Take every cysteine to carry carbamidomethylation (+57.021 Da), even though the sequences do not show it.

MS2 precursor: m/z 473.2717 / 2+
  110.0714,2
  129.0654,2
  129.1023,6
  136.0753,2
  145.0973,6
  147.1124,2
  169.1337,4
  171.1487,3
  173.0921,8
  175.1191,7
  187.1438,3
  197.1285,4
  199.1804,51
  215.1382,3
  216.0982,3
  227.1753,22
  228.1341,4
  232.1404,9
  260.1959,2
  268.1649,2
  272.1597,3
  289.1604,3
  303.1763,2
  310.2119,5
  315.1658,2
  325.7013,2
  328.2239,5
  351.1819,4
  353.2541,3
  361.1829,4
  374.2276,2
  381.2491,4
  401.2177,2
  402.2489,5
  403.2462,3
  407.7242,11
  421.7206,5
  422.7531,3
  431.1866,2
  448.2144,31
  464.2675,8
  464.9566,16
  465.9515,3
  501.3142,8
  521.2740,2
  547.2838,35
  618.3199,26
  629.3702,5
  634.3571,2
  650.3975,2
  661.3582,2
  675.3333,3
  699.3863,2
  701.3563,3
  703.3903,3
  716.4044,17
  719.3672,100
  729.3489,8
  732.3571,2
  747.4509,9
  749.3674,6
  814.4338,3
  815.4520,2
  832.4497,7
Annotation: 175.1191: y1 +R | 232.1404: y2 +G | 361.1829: y3 +E | 448.2144: y4 +S | 547.2838: y5 +V | 618.3199: y6 +A | 719.3672: y7 +T | 832.4497: y8 +L | 227.1753: b2 +LL | 328.2239: b3 +T | 431.1866: y4-NH3 | 216.0982: y4-NH3^2 | 701.3563: y7-H2O | 351.1819: y7-H2O^2 | 814.4338: y8-H2O | 407.7242: y8-H2O^2 | 310.2119: b3-H2O | 381.2491: b4-H2O | 199.1804: a2 | 464.2675: precursor-H2O^2 | 145.0973: int(TA-CO) | 173.0921: int(TA) | 187.1438: int(LT-CO) | 197.1285: int(LT-H2O) | 215.1382: int(LT) | 272.1597: int(TAV)
ID: LLTAVSEGR, 99%
PTMs: none | Molecular formula: C40H72N12O14 | Theoretical neutral mass: 944.5291 Da | Mass error: -0.3 ppm | Explained intensity: 71% | Bond coverage: 8 of 8 | From protein: Multifunctional protein CAD (CAD, P27708) | Residues: 1714-1722 | Organism: Homo sapiens | Residues the ladder does not order: none

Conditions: The sample is from Homo sapiens. Ion dissociation was performed by HCD.